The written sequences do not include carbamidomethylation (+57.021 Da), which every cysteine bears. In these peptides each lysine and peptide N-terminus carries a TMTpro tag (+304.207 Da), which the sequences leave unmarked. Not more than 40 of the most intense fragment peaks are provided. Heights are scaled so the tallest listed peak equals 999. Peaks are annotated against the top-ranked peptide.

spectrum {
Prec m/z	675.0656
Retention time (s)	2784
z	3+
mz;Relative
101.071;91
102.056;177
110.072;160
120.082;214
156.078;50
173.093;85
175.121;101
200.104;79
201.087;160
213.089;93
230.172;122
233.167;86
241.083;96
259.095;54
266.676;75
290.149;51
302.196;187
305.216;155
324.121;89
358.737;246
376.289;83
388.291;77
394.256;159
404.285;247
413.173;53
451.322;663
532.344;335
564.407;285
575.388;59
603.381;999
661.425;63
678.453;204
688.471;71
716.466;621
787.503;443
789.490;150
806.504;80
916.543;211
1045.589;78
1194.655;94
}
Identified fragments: 451.32 is y(1) +K | 564.41 is y(2) +L | 678.45 is y(3) +N | 806.50 is y(4) +Q | 404.29 is b(1) +V | 532.34 is b(2) +Q | 603.38 is b(3) +A | 716.47 is b(4) +L | 787.50 is b(5) +A | 916.54 is b(6) +E | 1045.59 is b(7) +E | 661.43 is y(3)-NH3 | 789.49 is y(4)-NH3 | 376.29 is a(1) | 575.39 is a(3) | 688.47 is a(4) | 173.09 is int TA | 200.10 is int QA | 201.09 is int AE | 241.08 is int EE-H2O | 259.10 is int EE | 101.07 is imm. Q | 102.06 is imm. E | 305.22 is whole tag
Proposed sequence: VQALAEETAQNLK - 0.99
Formula: C76[13C]14H153N19[15N]4O28
Theoretical neutral mass: 2022.1607 Da
Mass error: +7.1 ppm
Cleavages seen: 11 of 12
Precursor neutral mass: 2022.175 Da
Order not shown by the fragments: T8-A9

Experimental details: The sample was obtained from Mus musculus. Sample details: material: medial prefrontal cortex. Peptides were produced with trypsin as the protease. Analysis was carried out on Orbitrap Fusion Lumos.